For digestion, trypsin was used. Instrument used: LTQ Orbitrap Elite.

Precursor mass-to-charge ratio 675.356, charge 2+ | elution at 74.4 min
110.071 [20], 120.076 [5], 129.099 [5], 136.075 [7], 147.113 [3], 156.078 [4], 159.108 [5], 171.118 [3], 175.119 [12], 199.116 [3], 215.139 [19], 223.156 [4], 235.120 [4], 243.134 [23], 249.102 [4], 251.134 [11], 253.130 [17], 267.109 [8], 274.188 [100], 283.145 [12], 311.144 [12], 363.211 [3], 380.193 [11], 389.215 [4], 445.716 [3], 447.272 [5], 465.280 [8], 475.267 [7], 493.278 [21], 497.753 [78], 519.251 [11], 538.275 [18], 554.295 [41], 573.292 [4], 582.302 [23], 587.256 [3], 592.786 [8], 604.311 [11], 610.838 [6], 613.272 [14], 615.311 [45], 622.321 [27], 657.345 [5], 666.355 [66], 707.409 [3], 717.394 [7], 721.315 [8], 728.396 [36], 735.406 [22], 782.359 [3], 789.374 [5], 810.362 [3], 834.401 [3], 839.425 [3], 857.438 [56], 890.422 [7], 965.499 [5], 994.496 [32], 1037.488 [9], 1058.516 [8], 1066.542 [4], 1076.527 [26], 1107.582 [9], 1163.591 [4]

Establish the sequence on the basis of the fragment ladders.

The precursor's neutral mass is 1348.697 Da, given m/z 675.356 and charge 2+.

y fragments, read from the C-terminus, starting with one water and one proton (19.018):
y1 175.119: +156.101 = R
y2 274.188: +99.069 = V
y3 389.215: +115.027 = D
y5 615.311: +226.096 = perhaps E + P (order unknown)
y6 728.396: +113.085 = L/I
y7 857.438: +129.042 = E
y8 994.496: +137.058 = H
y9 1107.582: +113.086 = L/I
Last y ion to MH+: 242.12 = perhaps E + L/I, or K + N (order unknown)

b fragments, read from the N-terminus, starting with one proton (1.007):
b2 243.134: +242.127 = perhaps E + L/I, or K + N (order unknown)
b4 493.278: +250.144 = perhaps H + L/I (order unknown)
b5 622.321: +129.043 = E
b6 735.406: +113.085 = L/I
b? 1076.527: +341.121 = a gap, not read here
Difference between MH+ less water and the last b ion: 255.17 = perhaps R + V (order unknown)

The steps fix [gap 242.127]LHEL[gap 226.096]DVR, where a mass stands for residues that they leave open. Any L could be I.

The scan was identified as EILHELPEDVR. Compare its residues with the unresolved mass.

EI weighs 242.127, for the gap of 242.127.
PE weighs 226.095, for the gap of 226.096.
The peptide's calculated mass is 1348.699 Da.

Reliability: 99%
Labelled peaks: imm H 110.071; y1 175.119; a2 215.139; b2 243.134; int HE 267.109; y2 274.188; int LHE 380.193; y3 389.215; a4 465.280; b4-18 475.267; b4 493.278; y8^2+ 497.753; y9^2+ 554.295; b5-18 604.311; y10^2+ 610.838; y5 615.311; b5 622.321; precursor-18^2+ 666.355; a6 707.409; b6-18 717.394; y6 728.396; b6 735.406; y7-18 839.425; y7 857.438; y8 994.496; b9-18 1058.516; b9 1076.527; y9 1107.582